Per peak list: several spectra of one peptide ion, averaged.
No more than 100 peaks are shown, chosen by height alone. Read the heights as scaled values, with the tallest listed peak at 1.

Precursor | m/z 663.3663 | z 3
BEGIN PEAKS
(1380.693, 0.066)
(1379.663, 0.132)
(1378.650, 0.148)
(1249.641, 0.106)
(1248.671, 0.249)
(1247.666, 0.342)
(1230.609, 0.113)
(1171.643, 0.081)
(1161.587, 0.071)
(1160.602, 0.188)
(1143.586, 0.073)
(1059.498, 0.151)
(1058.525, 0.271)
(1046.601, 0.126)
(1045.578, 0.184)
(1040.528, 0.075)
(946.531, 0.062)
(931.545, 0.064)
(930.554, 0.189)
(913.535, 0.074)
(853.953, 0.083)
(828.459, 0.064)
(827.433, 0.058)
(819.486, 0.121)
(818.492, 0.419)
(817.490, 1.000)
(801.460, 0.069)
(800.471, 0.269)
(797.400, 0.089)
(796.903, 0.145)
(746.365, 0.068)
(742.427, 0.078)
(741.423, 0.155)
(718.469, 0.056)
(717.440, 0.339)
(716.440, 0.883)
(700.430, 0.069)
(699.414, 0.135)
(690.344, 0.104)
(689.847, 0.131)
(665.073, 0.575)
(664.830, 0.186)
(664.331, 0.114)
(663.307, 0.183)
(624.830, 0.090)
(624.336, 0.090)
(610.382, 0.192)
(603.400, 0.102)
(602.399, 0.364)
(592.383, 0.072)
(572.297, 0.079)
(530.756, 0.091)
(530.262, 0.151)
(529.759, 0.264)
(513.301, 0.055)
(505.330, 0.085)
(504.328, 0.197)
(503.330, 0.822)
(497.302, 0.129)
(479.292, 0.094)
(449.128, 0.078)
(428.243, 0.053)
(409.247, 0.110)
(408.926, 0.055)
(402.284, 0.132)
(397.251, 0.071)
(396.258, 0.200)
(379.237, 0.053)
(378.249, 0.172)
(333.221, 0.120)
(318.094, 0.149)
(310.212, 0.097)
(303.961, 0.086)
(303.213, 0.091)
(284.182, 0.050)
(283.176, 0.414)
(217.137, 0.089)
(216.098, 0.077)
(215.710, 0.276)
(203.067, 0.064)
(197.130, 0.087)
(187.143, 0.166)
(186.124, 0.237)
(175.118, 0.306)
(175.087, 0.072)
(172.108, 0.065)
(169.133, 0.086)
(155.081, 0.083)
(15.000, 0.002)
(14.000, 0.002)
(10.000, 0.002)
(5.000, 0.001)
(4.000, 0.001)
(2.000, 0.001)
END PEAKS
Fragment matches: 155.081 [b2], 175.118 [y1], 186.124 [int GK], 203.067 [int SD], 216.098 [int TN], 283.176 [b3], 284.182 [b3+i], 303.213 [y2], 318.094 [int SDD], 378.249 [b4-H2O], 379.237 [b4-NH3], 396.258 [b4], 402.284 [y3], 409.247 [y7^2], 428.243 [int LTNV], 449.128 [int MSDD], 479.292 [b5-H2O], 497.302 [b5], 503.330 [y4], 504.328 [y4+i], 505.330 [y4+2i], 529.759 [b10^2], 530.262 [b10^2+i], 530.756 [b10^2+2i], 572.297 [y10-NH3^2], 592.383 [b6-H2O], 602.399 [y5], 603.400 [y5+i], 610.382 [b6], 624.336 [y11^2], 624.830 [y11^2+i], 689.847 [y12^2], 690.344 [y12^2+i], 699.414 [y6-NH3], 716.440 [y6], 717.440 [y6+i], 741.423 [b7], 742.427 [b7+i], 746.365 [y13^2], 796.903 [y14^2], 797.400 [y14^2+i], 800.471 [y7-NH3], 817.490 [y7], 818.492 [y7+i], 819.486 [y7+2i], 828.459 [b8], 913.535 [y8-NH3], 930.554 [y8], 931.545 [y8+i], 1040.528 [b10-H2O], 1045.578 [y9], 1058.525 [b10], 1143.586 [y10-NH3], 1160.602 [y10], 1161.587 [y10+i], 1171.643 [b11], 1230.609 [y11-NH3], 1247.666 [y11], 1248.671 [y11+i], 1378.650 [y12], 1379.663 [y12+i]
Ranked matches:
1. PGKLTLMSDDLTNVTVKR, probability 99%
Protein's organism: Escherichia coli

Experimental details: Source organism: Escherichia coli. Ion dissociation was performed by HCD.